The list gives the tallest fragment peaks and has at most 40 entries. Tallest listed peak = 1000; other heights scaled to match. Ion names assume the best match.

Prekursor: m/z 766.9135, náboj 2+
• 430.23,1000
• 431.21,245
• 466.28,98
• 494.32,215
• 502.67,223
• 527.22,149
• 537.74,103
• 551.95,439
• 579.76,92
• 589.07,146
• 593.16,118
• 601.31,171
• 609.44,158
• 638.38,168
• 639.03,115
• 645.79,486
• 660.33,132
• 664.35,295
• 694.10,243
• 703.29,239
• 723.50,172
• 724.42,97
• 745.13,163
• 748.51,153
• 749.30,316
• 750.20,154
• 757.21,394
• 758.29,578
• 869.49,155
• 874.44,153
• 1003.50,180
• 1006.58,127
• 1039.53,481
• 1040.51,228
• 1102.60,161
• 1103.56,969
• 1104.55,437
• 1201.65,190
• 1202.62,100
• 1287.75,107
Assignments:
  430.23 y4
  1039.53 y10
  589.07 y11++ +H
  638.38 y12++ +V
  723.50 y14++ +AV
  494.32 b5
  1103.56 b11
  1287.75 b13 +PS
  527.22 y5-H2O
  466.28 a5
  758.29 precursor-H2O++
  431.21 y4 M+1
  1040.51 y10 M+1
  1104.55 b11 M+1
Candidate peptides:
1. SAVVHPQAVVDPSAR, near certain
PTMs: none
Formula: C66H109N21O21
Calculated mass: 1531.8107 Da
Taxon: Acidithiobacillus caldus
Neutral mass: 1531.812 Da
Order taken from the database: A2-V3, P6-D11, P12-S13, A14-R15

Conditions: Sample organism: Acidithiobacillus caldus. The sample: strain: DSM 8584; genome: GCF_000175575.2; setting: axenic continuous culture, 38 °C; medium: Mackintosh basal salt medium with 5 mM potassium tetrathionate, pH 2.0. The enzyme used for digestion was trypsin. These are CID spectra acquired on LTQ Orbitrap Elite. MS2 resolution: low (0.5 m/z tolerance).